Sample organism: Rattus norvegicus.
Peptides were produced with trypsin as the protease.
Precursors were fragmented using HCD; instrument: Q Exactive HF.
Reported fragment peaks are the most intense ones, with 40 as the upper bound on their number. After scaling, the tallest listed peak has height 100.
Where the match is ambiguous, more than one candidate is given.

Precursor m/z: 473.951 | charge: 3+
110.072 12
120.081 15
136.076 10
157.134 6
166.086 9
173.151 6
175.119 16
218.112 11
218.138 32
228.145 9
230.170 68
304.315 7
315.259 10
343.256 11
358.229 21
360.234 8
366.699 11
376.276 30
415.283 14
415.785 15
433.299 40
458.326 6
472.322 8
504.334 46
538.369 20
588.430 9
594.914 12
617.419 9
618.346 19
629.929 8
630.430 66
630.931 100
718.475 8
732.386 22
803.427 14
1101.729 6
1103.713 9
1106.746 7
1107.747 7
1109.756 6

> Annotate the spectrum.
immonium Y: 136.076
tag ion: 230.170
b2+: 358.229
y1+: 376.276
y2+: 433.299
y3+: 504.334
y4+: 617.419
b4+: 618.346
b5+: 732.386
b6+: 803.427

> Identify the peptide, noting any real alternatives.
1. (tmt)-GAPYNALAGK(tmt) (almost certain, 99%)

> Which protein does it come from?
Neudesin (Nenf, Q6IUR5), residues 84 to 93.